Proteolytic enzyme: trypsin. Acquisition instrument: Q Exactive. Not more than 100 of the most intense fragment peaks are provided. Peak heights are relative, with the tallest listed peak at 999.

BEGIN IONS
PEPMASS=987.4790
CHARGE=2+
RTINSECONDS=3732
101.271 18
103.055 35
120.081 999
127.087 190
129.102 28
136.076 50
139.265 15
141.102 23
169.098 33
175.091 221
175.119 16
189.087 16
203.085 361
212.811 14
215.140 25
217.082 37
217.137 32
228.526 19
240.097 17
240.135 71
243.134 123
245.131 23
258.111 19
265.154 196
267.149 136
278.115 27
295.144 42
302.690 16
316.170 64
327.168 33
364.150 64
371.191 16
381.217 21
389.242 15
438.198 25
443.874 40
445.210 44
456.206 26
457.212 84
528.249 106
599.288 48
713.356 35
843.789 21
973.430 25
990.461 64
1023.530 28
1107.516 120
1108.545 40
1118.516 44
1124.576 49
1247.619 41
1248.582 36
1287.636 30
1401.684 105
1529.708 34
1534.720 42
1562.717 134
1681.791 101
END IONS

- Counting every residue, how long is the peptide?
  The peptide is 17 residues long.

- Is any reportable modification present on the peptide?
  No, nothing to report.

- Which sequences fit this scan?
  1. AMLEQNYTRPAASEFFV (99%)

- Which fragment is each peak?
  120.081 (imm F), 203.085 (b2+), 175.091 (a2+), 265.154 (y2+), 267.149 (FF-CO internal), 1562.717 (b14+), 243.134 (LE internal), 1107.516 (b9+), 1401.684 (y12+), 240.135 (PAA internal), 316.170 (b3+), 364.150 (SEF internal), 136.076 (imm Y), 1124.576 (y10+), 445.210 (b4+), 295.144 (FF internal), 217.082 (SE internal), 1529.708 (y13+), 169.098 (PA internal), 327.168 (PAAS internal), 217.137 (ML-CO internal), 1287.636 (y11+), 1023.530 (y9+), 278.115 (NY internal), 456.206 (PAASE internal), 215.140 (LE-CO internal), 141.102 (PA-CO internal), 245.131 (ML internal), 371.191 (LEQ internal), 189.087 (SE-CO internal)

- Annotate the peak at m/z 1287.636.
  Ion: y11+. m/z: 1287.636. Corresponds to the last 11 residues (YTRPAASEFFV), charge 1+.

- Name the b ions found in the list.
  b2, b3, b4, b9 and b14.

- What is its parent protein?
  Ferredoxin (HMPREF9195_00254, A0AA87NU58, Treponema medium), residues 258 to 274.